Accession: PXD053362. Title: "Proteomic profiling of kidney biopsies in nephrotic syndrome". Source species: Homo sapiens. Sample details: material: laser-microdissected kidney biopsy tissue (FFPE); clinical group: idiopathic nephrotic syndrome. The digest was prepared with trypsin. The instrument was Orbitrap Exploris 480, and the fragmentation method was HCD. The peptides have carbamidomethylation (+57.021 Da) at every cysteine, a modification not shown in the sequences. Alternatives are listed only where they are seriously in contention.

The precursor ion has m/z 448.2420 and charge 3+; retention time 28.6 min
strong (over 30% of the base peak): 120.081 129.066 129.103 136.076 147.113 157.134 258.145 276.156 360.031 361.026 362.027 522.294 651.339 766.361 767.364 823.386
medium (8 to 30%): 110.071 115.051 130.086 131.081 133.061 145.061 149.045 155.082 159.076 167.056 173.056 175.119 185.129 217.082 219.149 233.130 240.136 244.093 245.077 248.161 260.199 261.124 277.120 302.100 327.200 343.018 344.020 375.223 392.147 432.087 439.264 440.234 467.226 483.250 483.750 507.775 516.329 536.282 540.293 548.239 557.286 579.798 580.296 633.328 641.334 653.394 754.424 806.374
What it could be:
1. LASGPYLTHQQK, almost certain, 99%
Calculated mass: 1341.7041 Da; Precursor mass error: +0.1 ppm; Protein: NADH dehydrogenase [ubiquinone] 1 beta subcomplex subunit 9 (NDUFB9, Q9Y6M9); Residues: 4-15; Neutral mass: 1341.704 Da; Stretches of unproven order: L1-A2, P5-Y6, H9-Q11
Annotated peaks: 147.113 y1, 540.293 y4, 641.334 y5, 754.424 y6, 507.775 y8 2+, 536.282 y9 2+, 579.798 y10 2+, 185.129 b2, 129.103 y1-H2O, 130.086 y1-NH3, 258.145 y2-NH3, 157.134 a2, 110.071 H immonium, 136.076 Y immonium, 580.296 y10 2+ isotope